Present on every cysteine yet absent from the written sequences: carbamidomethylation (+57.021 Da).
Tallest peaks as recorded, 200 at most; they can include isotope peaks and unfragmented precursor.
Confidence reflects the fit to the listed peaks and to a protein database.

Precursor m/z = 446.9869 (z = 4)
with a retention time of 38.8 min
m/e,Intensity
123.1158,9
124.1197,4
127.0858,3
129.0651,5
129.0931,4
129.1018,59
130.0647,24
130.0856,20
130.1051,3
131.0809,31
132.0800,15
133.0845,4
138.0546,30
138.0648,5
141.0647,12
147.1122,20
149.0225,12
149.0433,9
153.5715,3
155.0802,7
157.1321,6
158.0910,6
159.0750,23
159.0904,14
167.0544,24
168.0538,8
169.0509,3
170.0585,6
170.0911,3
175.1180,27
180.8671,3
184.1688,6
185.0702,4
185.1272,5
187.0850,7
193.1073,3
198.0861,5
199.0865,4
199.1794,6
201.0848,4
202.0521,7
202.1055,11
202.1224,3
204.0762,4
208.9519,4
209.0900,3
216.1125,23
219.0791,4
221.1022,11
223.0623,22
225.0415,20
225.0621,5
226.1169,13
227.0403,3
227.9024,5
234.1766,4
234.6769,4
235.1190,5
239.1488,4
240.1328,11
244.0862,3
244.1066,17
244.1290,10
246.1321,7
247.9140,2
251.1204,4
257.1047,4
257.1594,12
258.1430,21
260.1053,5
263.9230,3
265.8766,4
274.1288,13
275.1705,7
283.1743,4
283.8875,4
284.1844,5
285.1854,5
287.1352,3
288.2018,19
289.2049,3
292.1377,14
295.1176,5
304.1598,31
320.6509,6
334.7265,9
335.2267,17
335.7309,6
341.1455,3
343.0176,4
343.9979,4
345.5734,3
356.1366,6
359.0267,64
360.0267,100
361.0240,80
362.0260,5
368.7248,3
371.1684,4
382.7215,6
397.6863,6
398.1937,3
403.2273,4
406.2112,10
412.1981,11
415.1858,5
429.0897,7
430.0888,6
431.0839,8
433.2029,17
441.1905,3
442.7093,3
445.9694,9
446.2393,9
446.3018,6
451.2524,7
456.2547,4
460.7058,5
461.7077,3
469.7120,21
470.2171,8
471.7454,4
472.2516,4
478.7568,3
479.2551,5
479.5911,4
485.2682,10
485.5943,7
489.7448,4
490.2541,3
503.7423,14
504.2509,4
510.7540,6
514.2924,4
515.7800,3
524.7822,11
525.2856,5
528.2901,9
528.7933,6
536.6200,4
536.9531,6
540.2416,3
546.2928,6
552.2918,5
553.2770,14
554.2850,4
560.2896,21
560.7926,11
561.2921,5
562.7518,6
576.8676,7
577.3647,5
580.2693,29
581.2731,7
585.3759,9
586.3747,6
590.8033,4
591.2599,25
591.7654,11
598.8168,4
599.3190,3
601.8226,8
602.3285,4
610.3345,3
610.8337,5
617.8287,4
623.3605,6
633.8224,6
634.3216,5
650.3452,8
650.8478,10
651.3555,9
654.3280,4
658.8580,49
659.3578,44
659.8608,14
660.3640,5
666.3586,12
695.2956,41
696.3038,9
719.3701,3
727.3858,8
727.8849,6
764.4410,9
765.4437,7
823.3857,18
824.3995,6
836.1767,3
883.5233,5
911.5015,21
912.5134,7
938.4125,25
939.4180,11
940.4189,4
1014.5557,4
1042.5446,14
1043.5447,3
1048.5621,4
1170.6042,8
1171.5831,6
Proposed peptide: IAM(+15.99)HPSRPNVLFMQK - probable, 90%
Mods: oxidation on M3
Elemental formula: C79H129N23O20S2
Monoisotopic mass: 1783.9226 Da
Error: -2.3 ppm
Matched intensity: 20%
Cleavages seen: 10 of 14
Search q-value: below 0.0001
Protein: Exo-alpha-sialidase (NITMOv2_0447, A0A0K2G7E8)
Taxon: Nitrospira moscoviensis
Neutral mass: 1783.918 Da
Interpreted peaks: y1 at 147.1122, y2 at 275.1705, y3 at 406.2112, y4 at 553.2770, y5 at 666.3586, y10²⁺ at 610.3345, y11²⁺ at 658.8580, y12²⁺ at 727.3858, b2 at 185.1272, b9²⁺ at 510.7540, b10²⁺ at 560.2896, y1-H2O at 129.1018, y1-NH3 at 130.0856, y2-H2O at 257.1594, y2-NH3 at 258.1430, y10-NH3²⁺ at 601.8226, y11-NH3²⁺ at 650.3452, a2 at 157.1321, y1-H2O isotope at 130.1051, y4 isotope at 554.2850, b10²⁺ isotope at 560.7926, b10²⁺ 2nd isotope at 561.2921, y10-NH3²⁺ isotope at 602.3285, y11-NH3²⁺ isotope at 650.8478, y11-NH3²⁺ 2nd isotope at 651.3555, y11²⁺ isotope at 659.3578, y11²⁺ 2nd isotope at 659.8608, y11²⁺ 3rd isotope at 660.3640, y12²⁺ isotope at 727.8849
Likely also present: GTGWDKDFEER/3 at m/z 447.20, with b2 at 159.0750, y1 at 175.1180, y2 at 304.1598, y3 at 433.2029, y4 at 580.2693, y5 at 695.2956, y6 at 823.3857, y7 at 938.4125

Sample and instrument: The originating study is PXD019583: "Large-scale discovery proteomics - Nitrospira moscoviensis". The sample derives from Nitrospira moscoviensis. Proteins were cut into peptides with trypsin. Which instrument? Q Exactive.